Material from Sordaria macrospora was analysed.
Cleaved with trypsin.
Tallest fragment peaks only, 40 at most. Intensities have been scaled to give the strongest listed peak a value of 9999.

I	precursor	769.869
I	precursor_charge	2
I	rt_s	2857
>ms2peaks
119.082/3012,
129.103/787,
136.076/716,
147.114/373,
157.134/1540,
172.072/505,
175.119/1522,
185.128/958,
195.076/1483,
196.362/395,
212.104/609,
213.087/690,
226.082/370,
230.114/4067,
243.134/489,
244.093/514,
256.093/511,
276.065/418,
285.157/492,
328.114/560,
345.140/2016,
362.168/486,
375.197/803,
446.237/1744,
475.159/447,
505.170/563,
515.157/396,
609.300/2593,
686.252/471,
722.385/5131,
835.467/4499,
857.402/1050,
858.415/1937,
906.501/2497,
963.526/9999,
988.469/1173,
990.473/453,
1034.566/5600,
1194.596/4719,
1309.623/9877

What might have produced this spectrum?
TQDC(cam)AGAILYAAER
Probability: 0.99

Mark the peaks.
imm Y (136.076), internal AI-CO (157.134), y1 (175.119), internal AI (185.128), b2-H2O (212.104), b2-NH3 (213.087), b2 (230.114), internal QD (244.093), internal DC(cam) (276.065), b3-NH3 (328.114), b3 (345.140), y3 (375.197), y4 (446.237), internal QDC(cam)A (475.159), b4 (505.170), y5 (609.300), b7-H2O (686.252), y6 (722.385), y7 (835.467), y8 (906.501), y9 (963.526), y10 (1034.566), y11 (1194.596), y12 (1309.623)

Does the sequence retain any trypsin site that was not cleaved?
Zero.